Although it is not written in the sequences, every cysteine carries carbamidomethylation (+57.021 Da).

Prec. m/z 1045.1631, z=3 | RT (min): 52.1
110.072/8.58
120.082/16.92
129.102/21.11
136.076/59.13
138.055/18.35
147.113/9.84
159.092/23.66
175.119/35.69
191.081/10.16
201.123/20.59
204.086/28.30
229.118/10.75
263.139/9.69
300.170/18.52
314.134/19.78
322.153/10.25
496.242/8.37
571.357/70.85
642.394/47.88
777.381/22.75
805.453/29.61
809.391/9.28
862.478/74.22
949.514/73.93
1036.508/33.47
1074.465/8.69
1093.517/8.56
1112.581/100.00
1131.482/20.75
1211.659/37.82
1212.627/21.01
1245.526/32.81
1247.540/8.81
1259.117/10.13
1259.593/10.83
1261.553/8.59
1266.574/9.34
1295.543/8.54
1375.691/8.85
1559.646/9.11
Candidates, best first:
- LWMDDVNEQNPTDISYVYSGYAPLSVR isolated at M+1: fairly high
Chemical formula: C140H206N34O46S
Calculated mass: 3131.4546 Da
Backbone bonds with an ion: 11 of 26
Protein's organism: Homo sapiens
Residues the ladder does not order: L1-W2, M3-Q9, P11-Y16, P23-V26
Labelled peaks:
immonium Y 136.076
immonium W 159.092
y1+ 175.119
int. IS 201.123
int. DI 229.118
int. YV 263.139
b2+ 300.170
int. PTD 314.134
y5+ 571.357
y6+ 642.394
y7+ 805.453
y8+ 862.478
y9+ 949.514
y10+ 1112.581
b9+ 1131.482
y11+ 1211.659
b10+ 1245.526

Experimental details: The biological source of the sample is Homo sapiens. The peptides come from proteins digested with trypsin. Fragmented by HCD.